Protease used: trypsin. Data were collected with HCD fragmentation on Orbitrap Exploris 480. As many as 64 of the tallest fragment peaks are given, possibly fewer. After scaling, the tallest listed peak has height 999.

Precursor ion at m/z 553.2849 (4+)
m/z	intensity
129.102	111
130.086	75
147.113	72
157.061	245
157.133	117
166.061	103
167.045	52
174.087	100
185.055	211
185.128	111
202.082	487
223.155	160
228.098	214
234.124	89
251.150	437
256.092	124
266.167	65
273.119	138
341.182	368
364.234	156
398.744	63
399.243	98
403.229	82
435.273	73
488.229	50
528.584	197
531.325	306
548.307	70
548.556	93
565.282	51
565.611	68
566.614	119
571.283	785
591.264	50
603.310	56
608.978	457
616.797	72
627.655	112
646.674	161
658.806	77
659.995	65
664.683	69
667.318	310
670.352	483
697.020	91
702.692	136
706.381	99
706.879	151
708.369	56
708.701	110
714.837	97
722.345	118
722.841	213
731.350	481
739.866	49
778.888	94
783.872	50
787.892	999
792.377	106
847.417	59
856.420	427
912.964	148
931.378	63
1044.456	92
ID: SNALLHIQTEGERDDLRDK [99%]
Mods: none
Precursor mass error: +0.8 ppm
Cleavages seen: 11 of 18
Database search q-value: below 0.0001
Precursor neutral mass: 2209.110 Da
Interpreted peaks: {"787.892": "y13++", "571.283": "y14+++", "202.082": "b2", "670.352": "y17+++", "731.350": "y12++", "608.978": "y15+++", "251.150": "internal LH", "856.420": "y14++", "667.318": "y11++", "531.325": "y4", "722.841": "y12-NH3++", "185.055": "b2-NH3", "646.674": "y16+++", "223.155": "internal LH-CO", "364.234": "internal LLH", "912.964": "y15++", "273.119": "b3", "256.092": "b3-NH3", "722.345": "y12-H2O++", "157.133": "internal AL-CO", "129.102": "y1-H2O", "185.128": "internal AL", "708.701": "y18+++ isotope", "174.087": "a2", "778.888": "y13-H2O++", "658.806": "y11-NH3++", "130.086": "y1-NH3", "435.273": "internal ALLH", "616.797": "y10++", "147.113": "y1", "266.167": "y4++", "847.417": "y14-H2O++", "708.369": "y18+++"}